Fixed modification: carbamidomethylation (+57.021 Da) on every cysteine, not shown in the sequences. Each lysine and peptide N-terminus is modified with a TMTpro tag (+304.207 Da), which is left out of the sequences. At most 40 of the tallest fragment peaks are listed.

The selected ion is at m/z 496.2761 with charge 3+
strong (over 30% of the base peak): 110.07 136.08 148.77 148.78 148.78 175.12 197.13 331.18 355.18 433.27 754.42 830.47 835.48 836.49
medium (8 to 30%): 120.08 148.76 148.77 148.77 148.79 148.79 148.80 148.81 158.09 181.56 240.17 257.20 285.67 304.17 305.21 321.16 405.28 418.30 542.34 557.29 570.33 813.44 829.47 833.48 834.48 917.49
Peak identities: 175.12 = y1, 754.42 = y6, 917.49 = y7, 433.27 = b1, 570.33 = b2, 285.67 = b2^2+, 158.09 = y1-17, 321.16 = y2-17, 405.28 = a1, 542.34 = a2, 304.17 = int. GFV, 110.07 = imm H, 120.08 = imm F, 136.08 = imm Y, 305.21 = intact tag
Ranking:
  QHYGFVLYR	almost certain
Elemental formula: C65[13C]7H104N16[15N]2O16
Error: +0.8 ppm
Explained intensity: 43%
Backbone bonds with an ion: 4 of 8
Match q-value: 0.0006
Protein match: Beta-galactosidase (GLB1, P16278)
Location: 411-419
Species: Homo sapiens
Neutral mass: 1485.806 Da

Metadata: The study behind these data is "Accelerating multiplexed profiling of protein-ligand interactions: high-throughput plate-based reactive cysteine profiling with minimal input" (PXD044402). The sample derives from Homo sapiens. Sample conditions: strain: HEK293T; material: cell lysate; extract: DBIA-labelled cysteine peptides, streptavidin enrichment. Cleaved with trypsin. MS/MS on Orbitrap Eclipse, fragmentation by HCD.